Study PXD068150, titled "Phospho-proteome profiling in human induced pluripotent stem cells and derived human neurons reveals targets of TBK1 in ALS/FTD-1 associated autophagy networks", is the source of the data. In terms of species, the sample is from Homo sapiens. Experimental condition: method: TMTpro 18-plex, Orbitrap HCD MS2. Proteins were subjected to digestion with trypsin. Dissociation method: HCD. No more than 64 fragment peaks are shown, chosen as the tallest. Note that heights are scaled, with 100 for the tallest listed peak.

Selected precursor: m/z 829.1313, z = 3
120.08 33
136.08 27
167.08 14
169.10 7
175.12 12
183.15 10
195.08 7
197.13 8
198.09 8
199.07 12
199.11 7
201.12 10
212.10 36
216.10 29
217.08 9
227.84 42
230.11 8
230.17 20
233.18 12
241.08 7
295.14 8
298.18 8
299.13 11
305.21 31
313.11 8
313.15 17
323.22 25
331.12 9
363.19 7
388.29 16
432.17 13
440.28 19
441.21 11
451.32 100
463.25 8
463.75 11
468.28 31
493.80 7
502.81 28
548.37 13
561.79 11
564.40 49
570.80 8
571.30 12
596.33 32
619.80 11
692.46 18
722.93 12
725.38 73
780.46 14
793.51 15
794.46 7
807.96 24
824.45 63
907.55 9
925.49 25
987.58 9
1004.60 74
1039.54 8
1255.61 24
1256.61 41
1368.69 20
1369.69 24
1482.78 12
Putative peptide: [TMTpro]-YQEVTNTDLIPNTQIK[TMTpro] [confident, 99%]
Mods: a TMTpro tag on the N-terminus and a TMTpro tag on K16
Molecular formula: C98[13C]14H183N23[15N]4O35
Precursor mass error: -0.0 ppm
Explained intensity: 67%
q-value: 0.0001
Protein's organism: Homo sapiens
Neutral mass: 2484.372 Da
Residues whose order the peaks leave open: T7-D8
Marked peaks:
120.08 33 n/a
136.08 27 imm(Y)
167.08 14 n/a
169.10 7 n/a
175.12 12 n/a
183.15 10 n/a
195.08 7 n/a
197.13 8 n/a
198.09 8 int. TN-H2O
199.07 12 int. TD-H2O
199.11 7 n/a
201.12 10 int. VT
212.10 36 int. PN
216.10 29 int. TN
217.08 9 int. TD
227.84 42 n/a
230.11 8 int. TQ
230.17 20 n/a
233.18 12 n/a
241.08 7 n/a
295.14 8 int. PNT-H2O
298.18 8 n/a
299.13 11 n/a
305.21 31 whole tag
313.11 8 int. NTD-H2O
313.15 17 int. PNT
323.22 25 n/a
331.12 9 int. NTD
363.19 7 n/a
388.29 16 n/a
432.17 13 int. TNTD
440.28 19 a1
441.21 11 int. PNTQ
451.32 100 y1
463.25 8 n/a
463.75 11 n/a
468.28 31 b1
493.80 7 y6-H2O^2+
502.81 28 y6^2+
548.37 13 n/a
561.79 11 n/a
564.40 49 y2
570.80 8 n/a
571.30 12 n/a
596.33 32 b2
619.80 11 n/a
692.46 18 y3
722.93 12 n/a
725.38 73 b3
780.46 14 n/a
793.51 15 y4
794.46 7 n/a
807.96 24 n/a
824.45 63 b4
907.55 9 y5
925.49 25 b5
987.58 9 y6-NH3
1004.60 74 y6
1039.54 8 b6
1255.61 24 b8
1256.61 41 n/a
1368.69 20 b9
1369.69 24 b9 isotope
1482.78 12 n/a